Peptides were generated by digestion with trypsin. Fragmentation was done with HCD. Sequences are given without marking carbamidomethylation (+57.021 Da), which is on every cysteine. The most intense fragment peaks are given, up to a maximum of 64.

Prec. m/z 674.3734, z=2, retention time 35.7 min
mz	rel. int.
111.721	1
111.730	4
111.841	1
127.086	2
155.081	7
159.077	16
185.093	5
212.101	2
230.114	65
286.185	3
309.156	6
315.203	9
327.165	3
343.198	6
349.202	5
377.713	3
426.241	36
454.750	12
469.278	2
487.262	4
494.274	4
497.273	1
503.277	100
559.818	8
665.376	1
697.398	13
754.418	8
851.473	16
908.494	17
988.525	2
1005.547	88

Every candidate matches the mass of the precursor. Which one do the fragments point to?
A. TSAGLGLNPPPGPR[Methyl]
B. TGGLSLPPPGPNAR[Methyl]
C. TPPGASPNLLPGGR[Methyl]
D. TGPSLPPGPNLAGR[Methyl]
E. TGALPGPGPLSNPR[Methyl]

Answer: E
b and y ion matches: 3 for A, 1 for B, 0 for C, 1 for D and 16 for E.

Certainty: almost certain, 99%
Explained peaks: 286.185: y2, 487.262: y4, 697.398: y6, 754.418: y7, 377.713: y7(2+), 851.473: y8, 426.241: y8(2+), 908.494: y9, 454.750: y9(2+), 1005.547: y10, 503.277: y10(2+), 559.818: y11(2+), 159.077: b2, 230.114: b3, 343.198: b4, 497.273: b6, 988.525: y10-NH3, 494.274: y10-H2O(2+), 212.101: b3-H2O, 315.203: a4, 469.278: a6, 127.086: int PG-CO, 155.081: int PG, 309.156: int PGPG